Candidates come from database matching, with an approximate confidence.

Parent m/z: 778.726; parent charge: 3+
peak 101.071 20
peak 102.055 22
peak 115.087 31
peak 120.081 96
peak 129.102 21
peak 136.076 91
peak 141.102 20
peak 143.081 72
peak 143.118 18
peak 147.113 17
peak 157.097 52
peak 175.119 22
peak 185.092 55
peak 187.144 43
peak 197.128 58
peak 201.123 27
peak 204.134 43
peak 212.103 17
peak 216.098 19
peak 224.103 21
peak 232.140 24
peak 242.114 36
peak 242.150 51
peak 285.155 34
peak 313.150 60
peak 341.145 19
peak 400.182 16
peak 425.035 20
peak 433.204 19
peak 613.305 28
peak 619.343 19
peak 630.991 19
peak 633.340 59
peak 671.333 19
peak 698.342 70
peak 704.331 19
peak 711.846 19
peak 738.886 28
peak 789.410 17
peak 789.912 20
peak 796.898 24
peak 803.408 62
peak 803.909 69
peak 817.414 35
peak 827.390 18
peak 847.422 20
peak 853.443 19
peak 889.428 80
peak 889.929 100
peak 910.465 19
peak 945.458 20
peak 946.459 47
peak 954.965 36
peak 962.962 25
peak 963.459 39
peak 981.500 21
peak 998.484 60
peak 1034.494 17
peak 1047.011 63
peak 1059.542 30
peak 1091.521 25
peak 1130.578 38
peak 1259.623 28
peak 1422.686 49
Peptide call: AAVPSGASTGIYEALELRDND(+57.02)K
Estimated confidence: 0.60
Next best: AAVPSGASTGIYEALELRD(+57.02)NDK, 0.05
Observed mass: 2333.156 Da
Peak annotations (best match):
| m/z | ion |
|---|---|
| 147.113 | y1 |
| 433.204 | y3 |
| 704.331 | y5 |
| 817.414 | y6 |
| 946.459 | y7 |
| 1059.542 | y8 |
| 1130.578 | y9 |
| 1259.623 | y10 |
| 1422.686 | y11 |
| 711.846 | y11++ |
| 796.898 | y13++ |
| 847.422 | y14++ |
| 954.965 | y17++ |
| 998.484 | y18++ |
| 1047.011 | y19++ |
| 698.342 | y19+++ |
| 143.081 | b2 |
| 242.150 | b3 |
| 129.102 | y1-H2O |
| 115.087 | a2 |
| 216.098 | internal-SGA |
| 224.103 | internal-PSG-H2O |
| 242.114 | internal-PSG |
| 313.150 | internal-PSGA |
| 400.182 | internal-PSGAS |
| 102.055 | imm. E |
| 136.076 | imm. Y |

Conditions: Species listed for the study: Homo sapiens and Mus musculus. Experimental condition: strain: 4T1 (breast cancer cell line); material: exosomes from cell culture supernatant; extract: sequential ultracentrifugation, tryptic digest. The proteins had been digested by trypsin. The fragmentation method was HCD.